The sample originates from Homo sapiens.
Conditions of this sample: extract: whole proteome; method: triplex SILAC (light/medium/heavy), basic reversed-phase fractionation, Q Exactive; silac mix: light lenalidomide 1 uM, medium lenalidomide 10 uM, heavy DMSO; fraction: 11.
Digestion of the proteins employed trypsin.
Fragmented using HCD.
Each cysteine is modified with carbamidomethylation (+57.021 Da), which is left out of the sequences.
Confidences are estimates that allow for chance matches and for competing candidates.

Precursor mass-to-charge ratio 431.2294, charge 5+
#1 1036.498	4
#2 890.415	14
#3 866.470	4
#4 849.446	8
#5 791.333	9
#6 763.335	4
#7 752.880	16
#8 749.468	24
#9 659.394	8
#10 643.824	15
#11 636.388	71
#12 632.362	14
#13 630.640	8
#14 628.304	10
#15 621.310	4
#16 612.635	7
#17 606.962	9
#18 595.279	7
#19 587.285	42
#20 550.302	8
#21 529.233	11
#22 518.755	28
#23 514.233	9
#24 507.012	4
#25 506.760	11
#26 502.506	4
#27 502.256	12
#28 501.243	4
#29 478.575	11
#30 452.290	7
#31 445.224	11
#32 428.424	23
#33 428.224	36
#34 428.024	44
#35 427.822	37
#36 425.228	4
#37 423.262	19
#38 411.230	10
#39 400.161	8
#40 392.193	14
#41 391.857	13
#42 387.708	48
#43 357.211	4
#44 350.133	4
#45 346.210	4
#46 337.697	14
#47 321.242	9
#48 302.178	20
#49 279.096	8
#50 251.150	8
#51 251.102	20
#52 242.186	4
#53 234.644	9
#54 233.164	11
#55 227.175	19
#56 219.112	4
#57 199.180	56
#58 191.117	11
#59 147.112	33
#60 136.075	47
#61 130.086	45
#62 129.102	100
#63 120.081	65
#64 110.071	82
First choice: KLKDYAFIHFDERDGAVK [99%]
Modifications: none
Chemical formula: C99H150N26O28
Precursor mass error: -0.3 ppm
Organism: Homo sapiens
Order not fixed by the main ion series: K1-L2, K3-Y5, E12-G15, A16-V17
Labelled peaks: {"147.11": "y1", "387.71": "y7^2", "445.22": "y8^2", "1036.50": "y9", "518.76": "y9^2", "587.29": "y10^2", "391.86": "y10^3", "643.82": "y11^2", "478.58": "y12^3", "752.88": "y13^2", "502.26": "y13^3", "242.19": "b2", "866.47": "b7", "612.64": "b15^3", "129.10": "y1-18", "130.09": "y1-17", "357.21": "y4-17", "234.64": "b4-17^2", "849.45": "b7-17", "425.23": "b7-17^2", "550.30": "b9-17^2", "427.82": "precursor-17^5", "191.12": "int. AF-28", "219.11": "int. AF", "251.10": "int. DY-28", "251.15": "int. IH", "279.10": "int. DY", "350.13": "int. DYA", "400.16": "int. HFD", "110.07": "Imm-H", "120.08": "Imm-F", "136.08": "Imm-Y", "392.19": "y10^3 M+1", "428.02": "precursor-17^5 M+1", "428.22": "precursor-17^5 M+2", "428.42": "precursor-17^5 M+3"}